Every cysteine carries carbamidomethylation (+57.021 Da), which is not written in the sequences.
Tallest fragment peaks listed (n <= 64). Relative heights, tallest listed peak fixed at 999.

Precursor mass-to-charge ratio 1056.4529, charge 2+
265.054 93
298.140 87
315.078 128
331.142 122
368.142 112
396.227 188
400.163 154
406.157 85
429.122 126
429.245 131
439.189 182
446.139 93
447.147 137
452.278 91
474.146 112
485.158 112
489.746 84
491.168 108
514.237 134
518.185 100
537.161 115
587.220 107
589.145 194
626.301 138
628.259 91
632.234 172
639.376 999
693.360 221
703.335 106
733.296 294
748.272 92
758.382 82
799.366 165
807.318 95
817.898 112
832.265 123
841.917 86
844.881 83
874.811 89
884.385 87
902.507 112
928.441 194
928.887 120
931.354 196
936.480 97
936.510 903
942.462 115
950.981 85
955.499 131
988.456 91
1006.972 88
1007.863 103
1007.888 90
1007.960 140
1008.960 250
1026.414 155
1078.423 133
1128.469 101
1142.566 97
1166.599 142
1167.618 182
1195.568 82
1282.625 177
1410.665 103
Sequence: S[Phospho]FNCLEDTEPEAPLGQPK, high
Mods: phosphorylation on S1
Chemical formula: C87H135N22O35PS
Precursor error: -0.3 ppm
Cleavages seen: 8 of 17
Source protein: Arf-GAP with Rho-GAP domain, ANK repeat and PH domain-containing protein 2 (ARAP2, Q8WZ64)
Organism: Homo sapiens
Fragment ions:
y6	639.376
y9	936.510
b6-H3PO4	733.296
b4	589.145
y11	1166.599
b9-H3PO4	1078.423
y4	429.245
b2	315.078
b3	429.122
b3-H3PO4	331.142
b4-H3PO4	491.168
y13	1410.665
internal PEA	298.140

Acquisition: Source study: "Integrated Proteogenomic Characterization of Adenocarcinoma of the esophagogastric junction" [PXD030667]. The sample is from Homo sapiens. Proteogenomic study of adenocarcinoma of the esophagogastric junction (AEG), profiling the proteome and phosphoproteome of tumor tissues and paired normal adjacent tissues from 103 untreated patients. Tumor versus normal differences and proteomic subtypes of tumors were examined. Protein cleavage by trypsin. These spectra were measured on autoflex.